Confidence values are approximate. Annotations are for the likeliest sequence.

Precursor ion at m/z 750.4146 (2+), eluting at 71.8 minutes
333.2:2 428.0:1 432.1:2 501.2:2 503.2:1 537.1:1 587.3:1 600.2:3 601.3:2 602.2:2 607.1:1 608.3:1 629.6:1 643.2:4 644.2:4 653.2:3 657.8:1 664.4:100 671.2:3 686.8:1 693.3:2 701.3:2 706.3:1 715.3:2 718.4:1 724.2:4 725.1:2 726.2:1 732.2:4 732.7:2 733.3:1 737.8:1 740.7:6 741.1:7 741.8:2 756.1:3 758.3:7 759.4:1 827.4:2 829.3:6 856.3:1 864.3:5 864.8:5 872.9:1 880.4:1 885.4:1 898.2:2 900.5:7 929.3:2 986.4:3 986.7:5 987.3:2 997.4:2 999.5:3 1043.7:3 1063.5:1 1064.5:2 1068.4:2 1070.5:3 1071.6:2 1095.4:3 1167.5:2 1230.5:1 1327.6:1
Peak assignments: y_6 = 602.2, y_8 = 758.3, y_9 = 829.3, y_10 = 900.5, y_11 = 999.5, y_12 = 1070.5, y_14(2+) = 664.4, b_6 = 600.2, b_7 = 671.2, b_10 = 898.2, b_12 = 1068.4, b_13 = 1167.5, b_7-H2O = 653.2, b_8-H2O = 724.2, a_7 = 643.2, b_6+i = 601.3, b_8-H2O+i = 725.1, y_8+i = 759.4, y_12+i = 1071.6
Assignment: TAPC(cam)AVAAGVVAVVSK (high)
Mods: carbamidomethylation on C4; Chemical formula: C65H114N18O20S; Monoisotopic mass: 1498.8177 Da; Error: -2.1 ppm; Intensity explained: 62%; Backbone bonds with an ion: 9 of 15; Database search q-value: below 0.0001; Observed mass: 1498.815 Da; Residues the ladder does not order: T1-A2, P3-C4, G9-V10, V11-A12, V14-K16

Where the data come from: Sample species: Rhizobium cf. leguminosarum. The study examines how Rhizobium leguminosarum metabolises sulfoquinovose by comparing whole-cell proteomes of cultures grown with and without sulfoquinovose. Five biological replicates per growth condition were analysed by label-free quantification. Recorded for this sample: material: whole cell lysate; treatment: sulfoquinovose. Protease for the digest: trypsin. The fragmentation method was CID, and the measurements were made on LTQ Orbitrap Elite. MS2 resolution: low (0.5 m/z tolerance).